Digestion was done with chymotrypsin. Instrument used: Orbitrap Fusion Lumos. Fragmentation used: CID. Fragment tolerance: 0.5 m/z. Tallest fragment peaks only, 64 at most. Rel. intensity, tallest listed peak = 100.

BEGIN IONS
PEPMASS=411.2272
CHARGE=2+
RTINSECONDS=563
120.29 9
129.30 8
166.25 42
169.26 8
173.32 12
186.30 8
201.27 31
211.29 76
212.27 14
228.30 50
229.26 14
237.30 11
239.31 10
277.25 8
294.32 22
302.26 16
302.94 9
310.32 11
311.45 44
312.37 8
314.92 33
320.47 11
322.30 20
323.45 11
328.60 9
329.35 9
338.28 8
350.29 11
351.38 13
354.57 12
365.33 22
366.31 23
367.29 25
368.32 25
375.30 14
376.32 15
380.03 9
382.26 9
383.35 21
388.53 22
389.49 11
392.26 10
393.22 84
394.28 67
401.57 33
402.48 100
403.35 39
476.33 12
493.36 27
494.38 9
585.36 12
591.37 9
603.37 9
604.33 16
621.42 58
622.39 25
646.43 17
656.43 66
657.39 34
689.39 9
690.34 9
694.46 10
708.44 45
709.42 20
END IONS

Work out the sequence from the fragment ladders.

With a charge of 2+, the precursor at m/z 411.2272 amounts to 820.440 Da as a neutral molecule.

From a start of water plus a proton (19.018), the y ions read from the C-terminal end:
y1 166.25: +147.23 = F
y2 237.30: +71.05 = A
y3 365.33: +128.03 = K/Q
y4 493.36: +128.03 = K/Q
y5 621.42: +128.06 = K/Q
y6 708.44: +87.02 = S
Difference between MH+ and the last y ion: 113.01 = L/I

b series (read from the N-terminus; start 1.007, a proton):
b2 201.27: +200.26 = a gap (could be A + E, or C + P, or L/I + S, or T + V, in either order)
b3 329.35: +128.08 = K/Q
b5 585.36: +256.01 = maybe K/Q + K/Q
b6 656.43: +71.07 = A
Whole peptide (MH+, less water) minus the last b ion: 147.01 = F

The spectrum matches ISQQKAF, whose calculated mass is 820.444 Da. The mass differences alone cannot distinguish L from I or K from Q.

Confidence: 99%
Assigned peaks: y1 at 166.25; y2 at 237.30; y3 at 365.33; y4 at 493.36; y5 at 621.42; y5(2+) at 311.45; y6 at 708.44; b2 at 201.27; b3 at 329.35; b5 at 585.36; b6 at 656.43; y4-NH3 at 476.33; p-H2O(2+) at 402.48; Imm-F at 120.29; y4 M+1 at 494.38; y5 M+1 at 622.39; b6 M+1 at 657.39; y6 M+1 at 709.42